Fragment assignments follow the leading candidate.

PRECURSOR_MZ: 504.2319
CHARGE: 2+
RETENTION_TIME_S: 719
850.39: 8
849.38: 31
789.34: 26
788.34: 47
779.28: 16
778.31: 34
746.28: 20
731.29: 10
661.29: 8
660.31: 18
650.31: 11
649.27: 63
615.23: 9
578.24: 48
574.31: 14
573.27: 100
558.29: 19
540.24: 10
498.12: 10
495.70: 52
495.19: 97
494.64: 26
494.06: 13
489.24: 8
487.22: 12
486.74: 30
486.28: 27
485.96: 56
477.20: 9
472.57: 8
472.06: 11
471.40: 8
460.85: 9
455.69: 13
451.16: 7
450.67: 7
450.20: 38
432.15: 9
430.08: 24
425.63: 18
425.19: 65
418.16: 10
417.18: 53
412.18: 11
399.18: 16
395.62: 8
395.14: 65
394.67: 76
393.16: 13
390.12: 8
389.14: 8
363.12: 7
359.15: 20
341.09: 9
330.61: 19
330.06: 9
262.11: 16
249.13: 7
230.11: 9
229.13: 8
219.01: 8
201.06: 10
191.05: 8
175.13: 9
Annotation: 175.13 is y1 +R, 262.11 is y2 +S, 393.16 is y3 +M, 450.20 is y4 +G, 578.24 is y5 +Q, 649.27 is y6 +A, 778.31 is y7 +E, 849.38 is y8 +A, 425.19 is y8²⁺, 460.85 is y9²⁺ +A, 230.11 is b3 +SAA, 359.15 is b4 +E, 430.08 is b5 +A, 558.29 is b6 +Q, 615.23 is b7 +G, 746.28 is b8 +M, 432.15 is y4-H2O, 341.09 is b4-H2O, 412.18 is b5-H2O, 540.24 is b6-H2O, 495.19 is precursor-H2O²⁺, 650.31 is y6 13C, 779.28 is y7 13C, 850.39 is y8 13C
Hits: {"SAAEAQGMSR": "99%"}
PTMs: none; Calculated monoisotopic mass: 1006.4502 Da; Matched intensity: 41%; Bonds covered: 9 of 9; Taxon: Mus musculus; Precursor neutral mass: 1006.449 Da

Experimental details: In terms of species, the sample is from Mus musculus. Sample details: material: retina. Digest: trypsin. Measured on Orbitrap Eclipse (CID). MS2 resolution: low (0.5 m/z tolerance).